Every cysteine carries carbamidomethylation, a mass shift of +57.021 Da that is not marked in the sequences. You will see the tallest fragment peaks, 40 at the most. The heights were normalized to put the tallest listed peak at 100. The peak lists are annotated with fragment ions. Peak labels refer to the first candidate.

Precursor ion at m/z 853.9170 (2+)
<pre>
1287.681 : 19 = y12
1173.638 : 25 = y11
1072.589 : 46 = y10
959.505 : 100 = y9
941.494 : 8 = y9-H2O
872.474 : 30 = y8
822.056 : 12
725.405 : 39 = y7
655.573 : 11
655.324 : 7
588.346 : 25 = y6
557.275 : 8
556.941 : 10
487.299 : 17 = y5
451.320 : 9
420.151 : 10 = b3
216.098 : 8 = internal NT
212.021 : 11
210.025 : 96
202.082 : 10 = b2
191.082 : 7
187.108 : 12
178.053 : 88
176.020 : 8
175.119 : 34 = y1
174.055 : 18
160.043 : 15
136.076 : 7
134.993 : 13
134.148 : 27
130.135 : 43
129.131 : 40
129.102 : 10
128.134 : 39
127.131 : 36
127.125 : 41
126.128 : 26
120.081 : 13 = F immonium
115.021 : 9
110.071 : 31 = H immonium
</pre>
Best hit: NSW(diox)NTISFHTGAALR
Probability: 90%
Close rivals: -
Mods: dioxidation on W3
Mass error: +1.3 ppm
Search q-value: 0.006
Protein match: Contactin-associated protein 1 (Cntnap1, O54991)
Location: 784-798
Species: Mus musculus
Order not fixed by the main ion series: N1-S2, G11-L14

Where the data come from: Species listed for the study: Acyrthosiphon pisum and Mus musculus. Experimental condition: material: tissue membrane protein fraction (pooled TMT mix of six tissues); tmt channels: kidney, heart, brain, liver, brown adipose tissue, white adipose tissue (2 replicates each), tissue mixture; extract: SDC-ACE enriched de-palmitoylated peptides; method: TMTpro labelling, high pH RP fractionation, Orbitrap Exploris 480, HCD; fraction: high pH fraction 02. Protein digestion was performed with trypsin. Precursors were fragmented using HCD.